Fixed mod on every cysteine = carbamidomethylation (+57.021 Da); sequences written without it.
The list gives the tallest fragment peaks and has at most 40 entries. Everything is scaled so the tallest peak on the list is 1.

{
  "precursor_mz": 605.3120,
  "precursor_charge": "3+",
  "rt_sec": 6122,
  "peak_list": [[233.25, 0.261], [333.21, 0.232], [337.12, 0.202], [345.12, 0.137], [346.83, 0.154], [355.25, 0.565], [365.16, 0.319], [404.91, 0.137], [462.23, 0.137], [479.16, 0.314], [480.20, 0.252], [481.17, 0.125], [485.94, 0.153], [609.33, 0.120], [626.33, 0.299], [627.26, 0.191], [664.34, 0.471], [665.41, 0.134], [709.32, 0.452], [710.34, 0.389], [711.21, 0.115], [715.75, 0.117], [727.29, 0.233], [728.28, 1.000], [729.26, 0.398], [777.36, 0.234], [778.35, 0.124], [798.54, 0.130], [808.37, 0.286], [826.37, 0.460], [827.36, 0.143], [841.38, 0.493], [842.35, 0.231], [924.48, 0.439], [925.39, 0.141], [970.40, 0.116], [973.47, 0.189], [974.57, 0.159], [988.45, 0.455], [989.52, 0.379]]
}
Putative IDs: {"PGPINFTVFLTM[+15.9949]FGEK": "99%"}
Chemical formula: C86H128N18O23S | Calculated mass: 1812.9120 Da | Explained intensity: 61% | Peptide ends: one end was not made by the enzyme | Order taken from the database: P1-I4, G14-K16
What each peak is: 333.21 = y(3) | 365.16 = b(4) | 404.91 = b(8)-H2O(2+) | 462.23 = b(5)-NH3 or y(4)-H2O | 479.16 = b(5) | 480.20 = y(4) | 485.94 = y(8)-H2O(2+) | 609.33 = b(6)-NH3 or y(5)-H2O | 626.33 = b(6) | 627.26 = y(5) | 709.32 = b(7)-H2O | 727.29 = b(7) | 728.28 = y(6) | 729.26 = y(6) M+1 | 808.37 = b(8)-H2O | 826.37 = b(8) | 827.36 = b(8) M+1 | 841.38 = y(7) | 842.35 = y(7) M+1 | 970.40 = y(8)-H2O | 973.47 = b(9) | 988.45 = y(8)

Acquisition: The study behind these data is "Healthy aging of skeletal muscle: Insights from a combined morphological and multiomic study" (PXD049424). The material is from Homo sapiens. Label-free proteomic profiling of healthy human skeletal muscle biopsies from two groups, to describe molecular differences in muscle under physiological conditions. The proteomes of the two groups were compared as part of a combined morphological, transcriptomic and proteomic study. Sample conditions: material: skeletal muscle biopsy; clinical group: healthy (no neuromuscular disorder); extract: whole tissue protein lysate, tryptic digest. enzyme=trypsin. Note that the data were acquired on Orbitrap Fusion Lumos with HCD fragmentation. Fragment masses are of low resolution, good to about 0.5 m/z.